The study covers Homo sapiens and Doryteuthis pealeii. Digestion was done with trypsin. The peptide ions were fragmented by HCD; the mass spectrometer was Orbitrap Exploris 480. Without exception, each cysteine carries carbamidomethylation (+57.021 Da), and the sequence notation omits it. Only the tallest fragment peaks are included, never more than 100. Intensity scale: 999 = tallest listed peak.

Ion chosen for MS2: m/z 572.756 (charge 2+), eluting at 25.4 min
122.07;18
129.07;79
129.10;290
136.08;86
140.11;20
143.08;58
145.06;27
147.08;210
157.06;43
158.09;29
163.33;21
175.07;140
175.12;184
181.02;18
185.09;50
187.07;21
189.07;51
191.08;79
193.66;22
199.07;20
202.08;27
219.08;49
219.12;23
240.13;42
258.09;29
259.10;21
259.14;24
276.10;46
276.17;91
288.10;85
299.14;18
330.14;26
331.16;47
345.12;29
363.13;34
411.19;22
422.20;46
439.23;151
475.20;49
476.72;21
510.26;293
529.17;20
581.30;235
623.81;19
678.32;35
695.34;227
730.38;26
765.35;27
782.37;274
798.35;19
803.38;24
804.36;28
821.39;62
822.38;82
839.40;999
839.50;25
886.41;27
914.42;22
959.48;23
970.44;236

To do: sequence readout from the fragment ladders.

Precursor m/z = 572.756, charge = 2+, neutral mass = 1143.497 Da.

y series read C-terminus first; origin at water plus a proton (19.018):
y1 175.12: +156.10 = R
y2 276.17: +101.05 = T
y3 439.23: +163.06 = Y
y4 510.26: +71.03 = A
y5 581.30: +71.04 = A
y6 695.34: +114.04 = N
y7 782.37: +87.03 = S
y8 839.40: +57.03 = G
y9 970.44: +131.04 = M
From: last y ion; to: whole peptide (MH+); difference: 174.06 = tentatively S + S

b series, read from the N-terminus, starting from a proton (1.007):
b2 175.07: +174.06 = tentatively S + S
b4 363.13: +188.06 = possibly G + M, or S + T

That gives <gap 174.06>MGSNAAYTR; these steps do not settle the rest.

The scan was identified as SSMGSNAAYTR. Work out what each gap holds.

SS accounts for the 174.06 gap (calc. 174.064).
Calculated mass 1143.498 Da; observed 1143.497 Da.

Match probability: 0.99
Annotation:
m/z 175.12: y(1)
m/z 276.17: y(2)
m/z 439.23: y(3)
m/z 510.26: y(4)
m/z 581.30: y(5)
m/z 695.34: y(6)
m/z 782.37: y(7)
m/z 839.40: y(8)
m/z 970.44: y(9)
m/z 175.07: b(2)
m/z 363.13: b(4)
m/z 158.09: y(1)-17
m/z 259.14: y(2)-17
m/z 422.20: y(3)-17
m/z 678.32: y(6)-17
m/z 765.35: y(7)-17
m/z 821.39: y(8)-18
m/z 822.38: y(8)-17
m/z 411.19: y(8)-18^2
m/z 476.72: y(9)-18^2
m/z 157.06: b(2)-18
m/z 288.10: b(3)-18
m/z 345.12: b(4)-18
m/z 147.08: a(2)
m/z 143.08: internal-AA
m/z 145.06: internal-GS
m/z 189.07: internal-MG
m/z 191.08: internal-SM-28
m/z 202.08: internal-SN
m/z 219.08: internal-SM
m/z 258.09: internal-SMG-18
m/z 259.10: internal-GSN
m/z 276.10: internal-SMG
m/z 330.14: internal-GSNA
m/z 136.08: imm. Y